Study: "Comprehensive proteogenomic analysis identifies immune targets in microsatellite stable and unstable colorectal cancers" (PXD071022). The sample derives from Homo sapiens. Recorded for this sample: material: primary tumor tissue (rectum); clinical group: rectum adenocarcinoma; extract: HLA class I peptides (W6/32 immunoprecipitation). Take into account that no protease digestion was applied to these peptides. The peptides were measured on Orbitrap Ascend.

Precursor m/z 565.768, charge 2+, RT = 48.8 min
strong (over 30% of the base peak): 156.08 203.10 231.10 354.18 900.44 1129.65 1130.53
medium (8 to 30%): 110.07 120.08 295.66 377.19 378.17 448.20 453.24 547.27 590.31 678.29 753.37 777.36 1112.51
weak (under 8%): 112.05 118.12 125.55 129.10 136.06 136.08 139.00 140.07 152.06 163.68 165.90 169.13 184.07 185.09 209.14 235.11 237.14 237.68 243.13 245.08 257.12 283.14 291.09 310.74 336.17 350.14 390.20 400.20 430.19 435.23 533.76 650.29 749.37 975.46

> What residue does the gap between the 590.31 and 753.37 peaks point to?
For a gap of 163.06, the match is tyrosine (Y), with residue mass 163.06.

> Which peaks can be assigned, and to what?
m/z 110.07: H immonium
m/z 120.08: F immonium
m/z 136.08: Y immonium
m/z 156.08: y1
m/z 203.10: a2
m/z 209.14: int(HV-CO)
m/z 231.10: b2
m/z 237.14: int(HV)
m/z 257.12: y2
m/z 295.66: y5++
m/z 336.17: y3-H2O
m/z 354.18: y3
m/z 377.19: y6++
m/z 378.17: b3
m/z 400.20: int(YHV)
m/z 435.23: y4-H2O
m/z 448.20: int(FYH)
m/z 453.24: y4
m/z 547.27: int(FYHV)
m/z 590.31: y5
m/z 650.29: a5
m/z 678.29: b5
m/z 749.37: a6
m/z 753.37: y6
m/z 777.36: b6
m/z 900.44: y7
m/z 975.46: b8
m/z 1130.53: prec

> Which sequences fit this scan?
1. TEFYHVPTH: 99%

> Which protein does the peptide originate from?
PDZ and LIM domain protein 5 (PDLIM5, Q96HC4), residues 248 to 256.

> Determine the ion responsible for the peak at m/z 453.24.
The ion y4 accounts for m/z 453.24: the last 4 residues (VPTH), charge 1+.